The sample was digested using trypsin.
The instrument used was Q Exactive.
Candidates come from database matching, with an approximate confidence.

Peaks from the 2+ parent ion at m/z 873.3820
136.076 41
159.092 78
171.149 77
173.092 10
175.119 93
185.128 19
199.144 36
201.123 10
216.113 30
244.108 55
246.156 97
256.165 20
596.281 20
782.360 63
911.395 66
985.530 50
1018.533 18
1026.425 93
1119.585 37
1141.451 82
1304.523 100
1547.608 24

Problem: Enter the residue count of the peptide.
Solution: 14 residues.

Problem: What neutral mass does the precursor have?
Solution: Using (m/z − 1.00728) × 2, the mass is 1744.749 Da.

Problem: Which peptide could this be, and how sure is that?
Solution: VVGWYDN(+0.98)EWGYSNR
Probability correct: 0.99
Other possibilities: n/a

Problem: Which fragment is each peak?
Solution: 136.076 immonium Y | 159.092 immonium W | 171.149 a(2) | 175.119 y(1) | 199.144 b(2) | 216.113 int(GW-CO) | 244.108 int(GW) | 256.165 b(3) | 596.281 y(5) | 782.360 y(6) | 911.395 y(7) | 1026.425 y(8) | 1141.451 y(9) | 1304.523 y(10) | 1547.608 y(12)

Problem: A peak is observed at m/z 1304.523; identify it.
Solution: m/z 1304.523 corresponds to y(10), i.e. the last 10 residues (YDNEWGYSNR), charge 1+.

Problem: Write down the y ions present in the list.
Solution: y1, y5, y6, y7, y8, y9, y10 and y12.

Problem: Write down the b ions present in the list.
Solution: b2 and b3.

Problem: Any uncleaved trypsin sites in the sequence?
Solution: None present.